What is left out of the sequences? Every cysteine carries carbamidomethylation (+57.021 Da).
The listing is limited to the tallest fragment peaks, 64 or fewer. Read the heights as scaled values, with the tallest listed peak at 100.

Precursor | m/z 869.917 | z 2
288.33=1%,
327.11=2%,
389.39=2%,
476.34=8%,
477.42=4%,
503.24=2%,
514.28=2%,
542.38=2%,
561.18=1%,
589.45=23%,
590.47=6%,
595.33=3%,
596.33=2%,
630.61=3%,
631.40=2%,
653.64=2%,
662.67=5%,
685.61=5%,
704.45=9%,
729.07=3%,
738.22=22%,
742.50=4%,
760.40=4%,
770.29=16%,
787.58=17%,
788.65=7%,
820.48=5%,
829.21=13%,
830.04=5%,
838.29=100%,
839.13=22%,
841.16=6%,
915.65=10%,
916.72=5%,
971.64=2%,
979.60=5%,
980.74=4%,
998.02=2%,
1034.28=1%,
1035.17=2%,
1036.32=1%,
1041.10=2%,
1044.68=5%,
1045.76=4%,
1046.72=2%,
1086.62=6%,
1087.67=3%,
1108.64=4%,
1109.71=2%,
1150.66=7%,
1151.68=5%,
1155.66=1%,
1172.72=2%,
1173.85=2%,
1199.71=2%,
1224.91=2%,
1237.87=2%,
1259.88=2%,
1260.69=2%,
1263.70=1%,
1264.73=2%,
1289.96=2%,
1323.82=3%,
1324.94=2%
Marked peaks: 389.39 y3 +TLR; 476.34 y4 +S; 589.45 y5 +I; 704.45 y6 +D; 979.60 y8 +KM(+15.99); 1108.64 y9 +E; 1323.82 y11 +SQ; 770.29 y13++ +SQ; 503.24 b5; 760.40 b7 +QE; 1150.66 b10 +KM(+15.99)D; 742.50 b7-H2O; 590.47 y5 13C; 980.74 y8 13C; 1109.71 y9 13C; 1151.68 b10 13C; 1324.94 y11 13C
Peptide call: AESQSQEKM(+15.99)DISTLR 0.99
Calculated mass: 1737.8203 Da
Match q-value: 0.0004
Organism: Homo sapiens
Order not fixed by the main ion series: A1-E2, S3-Q4, K8-M9, T13-R15

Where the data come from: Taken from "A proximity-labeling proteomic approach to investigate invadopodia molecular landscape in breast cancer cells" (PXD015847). The sample comes from Homo sapiens. Conditions of this sample: strain: MDA-MB-231; material: cells; extract: avidin pulldown of biotinylated proteins. The proteins were cleaved with trypsin. Instrument = LTQ Orbitrap Velos. Fragment masses are of low resolution, good to about 0.5 m/z.